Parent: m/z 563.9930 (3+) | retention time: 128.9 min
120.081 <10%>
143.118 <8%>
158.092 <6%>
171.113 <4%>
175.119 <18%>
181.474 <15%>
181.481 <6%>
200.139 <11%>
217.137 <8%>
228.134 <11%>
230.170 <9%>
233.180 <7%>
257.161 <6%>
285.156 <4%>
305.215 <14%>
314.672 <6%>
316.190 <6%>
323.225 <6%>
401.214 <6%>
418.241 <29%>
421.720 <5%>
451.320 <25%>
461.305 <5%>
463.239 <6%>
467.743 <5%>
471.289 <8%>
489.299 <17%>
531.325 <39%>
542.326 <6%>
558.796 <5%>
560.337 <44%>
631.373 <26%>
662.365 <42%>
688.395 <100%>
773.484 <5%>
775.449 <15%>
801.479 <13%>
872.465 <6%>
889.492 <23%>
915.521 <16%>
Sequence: (+304.21)-PSAAGINLMIGSVR
Certainty: 0.99
Lower-ranked matches: none
Elemental formula: C67[13C]7H129N19[15N]2O21S | Error: +0.2 ppm | Intensity explained: 80% | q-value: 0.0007 | Observed mass: 1688.957 Da
Assignments: 175.119: y1 +R, 418.241: y4 +GSV, 531.325: y5 +I, 662.365: y6 +M, 775.449: y7 +L, 889.492: y8 +N, 489.299: b2 +(+304.21)-PS, 560.337: b3 +A, 631.373: b4 +A, 688.395: b5 +G, 801.479: b6 +I, 915.521: b7 +N, 158.092: y1-17, 257.161: y2-17, 401.214: y4-17, 872.465: y8-17, 471.289: b2-18, 542.326: b3-18, 461.305: a2, 773.484: a6, 143.118: GI-28 internal, 171.113: GI internal, 200.139: IN-28 internal, 228.134: IN internal, 285.156: GIN internal, 305.215: intact tag

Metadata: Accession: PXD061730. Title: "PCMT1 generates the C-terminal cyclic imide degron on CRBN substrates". The study covers Homo sapiens and Mus musculus. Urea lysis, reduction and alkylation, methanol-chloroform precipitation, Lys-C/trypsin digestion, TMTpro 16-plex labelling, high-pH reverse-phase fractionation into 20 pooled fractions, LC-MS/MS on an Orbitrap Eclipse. Peptides were generated by digestion with trypsin. Instrument: Orbitrap Eclipse; fragmentation: HCD.